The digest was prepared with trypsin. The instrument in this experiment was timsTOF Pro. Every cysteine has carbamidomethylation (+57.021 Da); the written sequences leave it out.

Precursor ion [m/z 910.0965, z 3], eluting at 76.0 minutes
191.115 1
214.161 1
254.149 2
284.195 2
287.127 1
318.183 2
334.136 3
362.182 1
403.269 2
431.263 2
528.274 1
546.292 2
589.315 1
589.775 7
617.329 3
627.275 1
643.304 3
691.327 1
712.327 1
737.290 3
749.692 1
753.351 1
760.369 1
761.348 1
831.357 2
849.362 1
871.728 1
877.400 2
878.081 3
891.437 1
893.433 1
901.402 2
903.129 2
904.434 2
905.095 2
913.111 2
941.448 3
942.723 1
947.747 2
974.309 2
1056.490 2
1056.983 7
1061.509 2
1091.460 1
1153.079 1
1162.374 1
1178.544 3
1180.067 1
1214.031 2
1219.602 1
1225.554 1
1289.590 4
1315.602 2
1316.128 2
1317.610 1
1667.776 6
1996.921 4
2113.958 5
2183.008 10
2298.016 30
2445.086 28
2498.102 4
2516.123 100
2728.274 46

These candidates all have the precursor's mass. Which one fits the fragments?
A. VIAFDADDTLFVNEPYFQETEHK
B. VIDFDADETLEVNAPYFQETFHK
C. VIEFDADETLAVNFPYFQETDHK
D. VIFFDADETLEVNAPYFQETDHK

A
Matching the b and y ions to the spectrum gives 16 for A, 4 for B, 2 for C and 2 for D.

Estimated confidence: high
Peak labels:
b_3 284.195
internal AFD 334.136
a_4 403.269
b_4 431.263
b_5-H2O 528.274
b_5 546.292
y_9++ 589.775
b_6 617.329
y_5 643.304
y_6-H2O 753.351
y_7-NH3 901.402
precursor-NH3+++ 904.434
y_15++ 941.448
y_17++ 1056.490
b_10 1061.509
y_9 1178.544
y_20-H2O++ 1214.031
y_10-H2O 1289.590
y_13 1667.776
y_16 1996.921
y_18 2183.008
y_19 2298.016
b_21 2445.086
y_21-H2O 2498.102
y_21 2516.123
precursor 2728.274